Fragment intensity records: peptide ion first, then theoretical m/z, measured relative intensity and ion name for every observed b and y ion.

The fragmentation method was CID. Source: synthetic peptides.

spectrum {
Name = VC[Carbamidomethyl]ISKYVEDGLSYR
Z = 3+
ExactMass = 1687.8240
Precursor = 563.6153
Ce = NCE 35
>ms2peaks
260.106 (150) b2
338.182 (30) y2
355.677 (10) y6²⁺
373.190 (40) b3
425.214 (180) y3
460.222 (10) b4
490.250 (30) b8²⁺
538.298 (50) y4
547.763 (50) b9²⁺
551.264 (10) y9²⁺
576.274 (30) b10²⁺
595.320 (110) y5
615.312 (30) y10²⁺
632.816 (30) b11²⁺
658.828 (310) y11²⁺
676.332 (10) b12²⁺
710.347 (120) y6
715.370 (999) y12²⁺
751.381 (30) b6
795.385 (180) y13²⁺
839.389 (90) y7
850.449 (30) b7
979.492 (20) b8
1101.521 (20) y9
}

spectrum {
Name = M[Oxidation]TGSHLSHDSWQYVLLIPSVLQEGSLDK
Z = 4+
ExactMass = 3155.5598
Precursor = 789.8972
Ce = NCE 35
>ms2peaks
262.140 (20) y2
462.256 (60) y4
519.277 (70) y5
530.203 (10) b5
549.240 (40) b14³⁺
586.812 (420) y11²⁺
624.630 (250) b16³⁺
628.262 (10) b11²⁺
643.287 (60) b6
648.320 (90) y6
662.324 (300) b17³⁺
699.896 (20) y13²⁺
756.438 (30) y14²⁺
773.823 (50) b13²⁺
776.378 (160) y7
809.757 (10) y21³⁺
823.357 (140) b14²⁺
838.767 (30) y22³⁺
876.462 (30) y23³⁺
879.899 (500) b15²⁺
889.463 (100) y8
899.111 (10) b24³⁺
922.148 (50) y24³⁺
928.122 (60) b25³⁺
936.441 (909) b16²⁺
970.166 (10) y26³⁺
988.531 (20) y9
992.983 (999) b17²⁺
1004.159 (50) b27³⁺
1069.437 (20) b10
1075.563 (30) y10
1085.025 (10) b19²⁺
1172.616 (460) y11
1191.102 (30) b21²⁺
1285.700 (10) y12
}

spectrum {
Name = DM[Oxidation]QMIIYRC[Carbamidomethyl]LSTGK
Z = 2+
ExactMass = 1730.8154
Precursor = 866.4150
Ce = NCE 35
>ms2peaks
392.214 (125) y4
522.169 (62) b4
665.329 (62) y6
735.384 (125) y12²⁺
808.901 (999) y13²⁺
821.430 (187) y7
984.493 (250) y8
1097.577 (187) y9
1210.661 (125) y10
1340.616 (125) b10
1341.702 (125) y11
}

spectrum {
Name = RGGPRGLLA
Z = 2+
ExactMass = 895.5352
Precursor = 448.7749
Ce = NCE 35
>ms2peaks
184.606 (16) b4²⁺
203.139 (81) y2
262.656 (145) b5²⁺
271.151 (32) b3
291.167 (48) b6²⁺
347.709 (145) b7²⁺
368.204 (32) b4
370.724 (81) y8²⁺
373.245 (32) y4
404.251 (999) b8²⁺
524.305 (16) b5
626.398 (16) y6
683.420 (32) y7
740.441 (210) y8
807.495 (16) b8
}

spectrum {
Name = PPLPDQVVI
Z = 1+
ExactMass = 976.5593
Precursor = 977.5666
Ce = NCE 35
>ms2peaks
308.197 (110) b3
405.250 (30) b4
520.277 (999) b5
648.335 (300) b6
670.377 (360) y6
747.404 (729) b7
783.461 (120) y7
846.472 (989) b8
880.514 (90) y8
}

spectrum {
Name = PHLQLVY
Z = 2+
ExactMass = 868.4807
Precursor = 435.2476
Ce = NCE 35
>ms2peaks
182.081 (539) y1
235.119 (30) b2
281.150 (90) y2
295.176 (20) b5²⁺
344.711 (250) b6²⁺
348.203 (20) b3
394.234 (40) y3
476.262 (70) b4
522.292 (30) y4
589.346 (210) b5
635.376 (20) y5
688.414 (999) b6
}

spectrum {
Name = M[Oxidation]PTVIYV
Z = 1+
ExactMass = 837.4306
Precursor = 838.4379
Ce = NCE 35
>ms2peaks
245.095 (20) b2
281.150 (30) y2
346.143 (30) b3
394.234 (20) y3
445.212 (250) b4
493.302 (20) y4
558.296 (999) b5
594.350 (20) y5
721.359 (759) b6
}

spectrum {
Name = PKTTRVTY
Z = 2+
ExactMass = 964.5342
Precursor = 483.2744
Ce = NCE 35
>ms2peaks
182.081 (70) y1
226.155 (350) b2
283.129 (80) y2
292.679 (20) b5²⁺
327.203 (40) b3
342.214 (30) b6²⁺
370.701 (40) y6²⁺
382.197 (30) y3
392.737 (390) b7²⁺
428.250 (10) b4
434.748 (250) y7²⁺
538.298 (30) y4
584.352 (40) b5
639.346 (170) y5
683.420 (70) b6
740.394 (999) y6
784.468 (60) b7
868.489 (60) y7
}

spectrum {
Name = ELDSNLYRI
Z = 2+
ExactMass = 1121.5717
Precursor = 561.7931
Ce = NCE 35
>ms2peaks
243.134 (50) b2
288.203 (569) y2
339.700 (150) y5²⁺
358.161 (20) b3
383.216 (10) y6²⁺
440.730 (80) y7²⁺
445.193 (20) b4
451.266 (999) y3
496.246 (420) b8²⁺
497.272 (40) y8²⁺
672.320 (70) b6
678.393 (160) y5
765.425 (130) y6
835.383 (50) b7
880.452 (250) y7
991.484 (40) b8
}

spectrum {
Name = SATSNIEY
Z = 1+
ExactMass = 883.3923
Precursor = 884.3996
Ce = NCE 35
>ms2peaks
311.124 (40) y2
347.156 (10) b4
424.208 (30) y3
461.199 (90) b5
538.251 (290) y4
574.283 (999) b6
625.283 (70) y5
703.326 (989) b7
}

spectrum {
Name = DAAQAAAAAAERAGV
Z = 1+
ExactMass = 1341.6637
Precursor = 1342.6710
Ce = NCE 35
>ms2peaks
402.246 (20) y4
599.278 (10) b7
670.315 (20) b8
673.363 (10) y7
741.353 (20) b9
744.400 (20) y8
815.437 (20) y9
886.474 (20) y10
957.511 (20) y11
1085.570 (10) y12
1097.533 (80) b12
1156.607 (40) y13
1168.571 (20) b13
1225.592 (20) b14
1227.644 (999) y14
}

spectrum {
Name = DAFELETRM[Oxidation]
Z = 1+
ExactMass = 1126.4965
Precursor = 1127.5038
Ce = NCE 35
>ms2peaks
423.202 (101) y3
463.182 (20) b4
576.266 (30) b5
665.329 (141) y5
705.309 (50) b6
806.357 (40) b7
941.440 (40) y7
962.458 (404) b8
1012.477 (999) y8
}

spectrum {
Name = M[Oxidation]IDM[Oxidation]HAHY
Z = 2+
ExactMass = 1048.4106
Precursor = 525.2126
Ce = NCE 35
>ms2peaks
182.081 (70) y1
261.127 (170) b2
319.140 (180) y2
337.639 (30) y5²⁺
366.146 (20) b6²⁺
376.154 (160) b3
390.177 (130) y3
395.153 (100) y6²⁺
434.676 (999) b7²⁺
451.695 (10) y7²⁺
660.248 (80) b5
674.271 (210) y5
731.285 (150) b6
789.298 (739) y6
868.344 (110) b7
902.383 (40) y7
}

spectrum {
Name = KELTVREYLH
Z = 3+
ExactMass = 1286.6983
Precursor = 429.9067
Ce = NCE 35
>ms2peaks
156.077 (360) y1
269.161 (30) y2
359.188 (10) y5²⁺
408.722 (110) y6²⁺
459.246 (100) y7²⁺
510.280 (80) b8²⁺
515.788 (500) y8²⁺
561.267 (20) y4
566.822 (649) b9²⁺
571.345 (190) b5
580.309 (999) y9²⁺
}